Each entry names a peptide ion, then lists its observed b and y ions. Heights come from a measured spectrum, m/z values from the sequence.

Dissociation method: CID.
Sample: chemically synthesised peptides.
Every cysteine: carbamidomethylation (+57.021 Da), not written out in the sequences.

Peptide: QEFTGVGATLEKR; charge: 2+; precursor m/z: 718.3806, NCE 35
258.108	9	b2
303.214	34	y2
359.216	3	y6²⁺
387.727	8	y7²⁺
405.177	12	b3
432.257	11	y3
437.261	6	y8²⁺
465.772	2	y9²⁺
506.225	5	b4
516.296	8	y10²⁺
545.341	11	y4
563.246	3	b5
589.830	46	y11²⁺
631.325	3	b12²⁺
646.388	32	y5
654.351	40	y12²⁺
662.314	22	b6
774.447	100	y7
790.373	3	b8
873.515	20	y8
891.421	2	b9
930.537	42	y9
1031.584	29	y10
1133.547	12	b11
1178.653	26	y11
1261.642	5	b12
1307.695	3	y12

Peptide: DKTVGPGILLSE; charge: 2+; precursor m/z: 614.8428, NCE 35
235.092	50	y2
244.129	7	b2
299.663	1	b6²⁺
328.174	6	b7²⁺
345.177	5	b3
348.177	12	y3
441.258	7	b9²⁺
444.245	42	b4
461.261	33	y4
497.800	6	b10²⁺
501.267	26	b5
541.316	24	b11²⁺
557.329	39	y11²⁺
574.345	10	y5
598.320	22	b6
631.366	7	y6
655.341	9	b7
728.419	43	y7
768.425	63	b8
785.440	100	y8
881.509	36	b9
884.509	12	y9
985.556	26	y10
994.593	69	b10
1081.625	14	b11

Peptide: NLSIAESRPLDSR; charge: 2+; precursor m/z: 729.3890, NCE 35
262.151	35	y2
415.728	2	y7²⁺
587.315	5	y5
615.826	1	y11²⁺
830.448	5	y7
871.463	4	b8
1196.627	100	b11
1283.659	1	b12

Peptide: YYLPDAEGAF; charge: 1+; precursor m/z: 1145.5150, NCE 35
440.218	2	b3
494.225	1	y5
652.298	3	b5
706.304	100	y7
723.335	11	b6
819.388	42	y8
852.377	24	b7
909.399	9	b8
980.436	66	b9
982.452	1	y9

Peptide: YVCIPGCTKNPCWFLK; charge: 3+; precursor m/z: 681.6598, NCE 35
263.139	5	b2
423.170	8	b3
536.254	5	b4
597.310	1	y9²⁺
705.836	2	y11²⁺
754.363	62	y12²⁺
810.905	19	y13²⁺
850.428	2	y6
890.920	100	y14²⁺
892.391	26	b14²⁺
940.454	2	y15²⁺
964.471	1	y7

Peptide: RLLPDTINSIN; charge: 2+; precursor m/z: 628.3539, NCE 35
246.145	4	y2
270.192	2	b2
333.177	2	y3
383.277	31	b3
447.220	8	y4
462.269	17	b8²⁺
480.329	4	b4
505.785	33	b9²⁺
560.304	2	y5
562.327	100	b10²⁺
595.356	12	b5
696.404	6	b6
809.488	19	b7
873.431	29	y8
923.531	12	b8
986.515	4	y9
1010.563	19	b9
1123.647	23	b10

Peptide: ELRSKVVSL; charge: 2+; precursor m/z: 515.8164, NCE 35
219.134	32	y2
243.134	1	b2
318.202	6	y3
357.219	10	b6²⁺
394.753	5	y7²⁺
399.235	7	b3
406.753	32	b7²⁺
417.271	4	y4
450.269	45	b8²⁺
451.295	100	y8²⁺
486.267	3	b4
614.362	14	b5
632.398	3	y6
713.430	32	b6
788.499	2	y7
812.499	59	b7
899.531	2	b8

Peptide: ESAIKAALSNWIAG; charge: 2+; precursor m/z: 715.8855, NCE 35
260.160	3	y3
288.119	2	b3
401.203	8	b4
446.240	6	y4
493.269	2	b10²⁺
515.788	2	y10²⁺
529.298	8	b5
560.283	9	y5
572.330	30	y11²⁺
586.309	100	b11²⁺
600.335	13	b6
607.848	4	y12²⁺
642.851	87	b12²⁺
647.315	29	y6
651.364	8	y13²⁺
671.372	33	b7
678.370	76	b13²⁺
760.399	17	y7
784.456	52	b8
831.436	5	y8
871.488	14	b9
902.473	7	y9
985.531	16	b10
1030.568	8	y10
1143.652	2	y11
1171.611	33	b11
1284.695	4	b12

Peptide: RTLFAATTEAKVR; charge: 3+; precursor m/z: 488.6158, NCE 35
175.119	12	y1
201.645	3	y3²⁺
237.163	17	y4²⁺
258.156	2	b2
259.658	1	b4²⁺
274.187	23	y2
295.176	7	b5²⁺
301.685	5	y5²⁺
330.695	11	b6²⁺
352.208	43	y6²⁺
371.240	14	b3
381.219	12	b7²⁺
402.282	37	y3
402.732	61	y7²⁺
431.743	3	b8²⁺
438.251	18	y8²⁺
473.319	96	y4
496.264	4	b9²⁺
518.309	33	b4
531.783	2	b10²⁺
547.304	4	y10²⁺
589.346	83	b5
595.830	1	b11²⁺
602.362	88	y5
603.846	40	y11²⁺
645.364	18	b12²⁺
654.370	6	y12²⁺
660.383	100	b6
703.410	82	y6
761.430	29	b7
804.457	27	y7
862.478	10	b8
875.495	7	y8
946.532	2	y9
991.521	9	b9
1062.558	6	b10

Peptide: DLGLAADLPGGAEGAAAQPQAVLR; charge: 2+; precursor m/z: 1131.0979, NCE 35
387.271	2	y3
399.224	1	b4
458.309	2	y4
470.261	3	b5
541.298	7	b6
586.367	1	y5
656.325	9	b7
683.420	85	y6
698.371	3	y15²⁺
746.897	8	y16²⁺
769.409	30	b8
803.439	4	y17²⁺
811.478	31	y7
866.462	8	b9
882.516	22	y8
896.471	4	y19²⁺
923.483	2	b10
931.990	5	y20²⁺
953.553	29	y9
980.505	4	b11
988.532	2	y21²⁺
1017.042	3	y22²⁺
1024.590	5	y10
1051.542	9	b12
1073.584	2	y23²⁺
1081.611	16	y11
1180.584	7	b13
1210.654	12	y12
1237.606	2	b14
1281.691	5	y13
1308.643	30	b15
1338.712	6	y14
1379.680	12	b16
1395.734	6	y15
1450.717	15	b17
1492.787	100	y16
1578.776	36	b18
1605.871	10	y17
1720.898	6	y18
1791.935	4	y19
1862.972	1	y20
1874.924	1	b21
1973.993	5	b22

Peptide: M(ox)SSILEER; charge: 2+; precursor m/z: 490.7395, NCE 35
175.119	7	y1
235.075	49	b2
273.648	3	y4²⁺
304.162	58	y2
322.107	10	b3
373.706	1	y6²⁺
417.222	36	y7²⁺
433.204	57	y3
435.191	19	b4
546.288	100	y4
548.275	12	b5
659.372	61	y5
677.317	9	b6
746.404	77	y6
806.360	5	b7
833.436	13	y7

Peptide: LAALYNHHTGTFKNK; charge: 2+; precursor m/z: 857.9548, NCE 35
256.166	7	b3
261.156	14	y2
369.250	7	b4
389.251	14	y3
532.313	14	b5
535.281	7	y9²⁺
536.319	21	y4
637.367	14	y5
646.356	14	b6
663.833	14	b12²⁺
673.834	14	y11²⁺
694.388	50	y6
727.881	79	b13²⁺
730.376	50	y12²⁺
765.894	43	y13²⁺
783.415	79	b7
784.902	71	b14²⁺
795.436	100	y7
801.413	29	y14²⁺
920.474	57	b8
932.495	86	y8
1021.521	29	b9
1069.554	57	y9
1078.543	7	b10
1179.591	21	b11
1183.597	43	y10
1326.659	21	b12
1346.660	29	y11
1454.754	50	b13

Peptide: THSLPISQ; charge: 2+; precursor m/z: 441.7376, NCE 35
147.076	18	y1
234.108	74	y2
239.114	4	b2
325.187	3	b6²⁺
326.146	3	b3
347.193	3	y3
368.703	6	b7²⁺
391.214	2	y7²⁺
536.283	4	b5
644.361	1	y6
649.367	100	b6
736.399	50	b7

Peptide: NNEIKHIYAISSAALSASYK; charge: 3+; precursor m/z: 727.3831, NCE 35
229.093	4	b2
300.161	2	b5²⁺
310.176	6	y2
334.684	1	y6²⁺
358.136	11	b3
368.690	2	b6²⁺
397.208	13	y3
425.233	4	b7²⁺
449.237	4	y9²⁺
468.245	21	y4
471.220	8	b4
492.753	10	y10²⁺
506.764	16	b8²⁺
542.283	49	b9²⁺
549.295	4	y11²⁺
555.277	35	y5
584.814	31	y12²⁺
599.315	81	b5
642.341	60	b11²⁺
666.346	8	y13²⁺
668.361	50	y6
685.857	27	b12²⁺
721.375	6	b13²⁺
736.374	6	b6
739.398	62	y7
756.894	34	b14²⁺
791.417	4	y15²⁺
810.436	38	y8
813.436	64	b15²⁺
849.458	13	b7
855.465	12	y16²⁺
856.952	32	b16²⁺
892.471	23	b17²⁺
897.468	47	y9
912.007	20	y17²⁺
935.987	17	b18²⁺
976.528	30	y18²⁺
984.500	100	y10
1012.521	9	b8
1017.518	18	b19²⁺
1033.549	4	y19²⁺
1083.558	7	b9
1097.584	19	y11
1168.621	10	y12
1196.642	3	b10
1331.684	3	y13